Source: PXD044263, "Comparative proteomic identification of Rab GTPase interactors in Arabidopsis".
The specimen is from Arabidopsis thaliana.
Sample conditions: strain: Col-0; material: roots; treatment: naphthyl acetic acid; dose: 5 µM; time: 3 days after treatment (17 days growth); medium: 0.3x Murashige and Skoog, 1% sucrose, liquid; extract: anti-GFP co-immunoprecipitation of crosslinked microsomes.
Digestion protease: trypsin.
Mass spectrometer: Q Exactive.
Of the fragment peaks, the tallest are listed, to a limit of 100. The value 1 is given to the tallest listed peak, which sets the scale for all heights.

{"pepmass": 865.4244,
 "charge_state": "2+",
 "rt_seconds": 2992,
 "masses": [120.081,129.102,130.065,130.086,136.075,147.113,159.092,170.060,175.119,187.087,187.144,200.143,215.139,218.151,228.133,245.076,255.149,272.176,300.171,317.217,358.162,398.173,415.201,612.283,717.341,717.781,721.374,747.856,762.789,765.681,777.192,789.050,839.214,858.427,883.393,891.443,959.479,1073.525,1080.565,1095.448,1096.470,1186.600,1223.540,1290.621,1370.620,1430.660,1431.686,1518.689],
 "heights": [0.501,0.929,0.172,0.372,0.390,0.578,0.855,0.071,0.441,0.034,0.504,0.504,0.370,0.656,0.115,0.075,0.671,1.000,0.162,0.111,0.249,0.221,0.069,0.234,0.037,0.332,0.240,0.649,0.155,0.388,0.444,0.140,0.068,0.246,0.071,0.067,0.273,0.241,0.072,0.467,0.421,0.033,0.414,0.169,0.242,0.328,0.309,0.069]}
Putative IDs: {"WLDELNTHSDTTVAK": "confident"}
Modifications: none; Formula: C75H116N20O27; Precursor error: +1.4 ppm; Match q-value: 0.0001; Source protein: Ras-related protein RABA5c (RABA5C, P28187); Residues: 106-120
Peak labels:
147.11 y1
218.15 y2
317.22 y3
721.37 y7
858.43 y8
959.48 y9
1073.53 y10
1186.60 y11
1430.66 y13
300.17 b2
415.20 b3
129.10 y1-H2O
130.09 y1-NH3
747.86 b13-H2O(2+)
272.18 a2
358.16 int. LDE
159.09 imm. W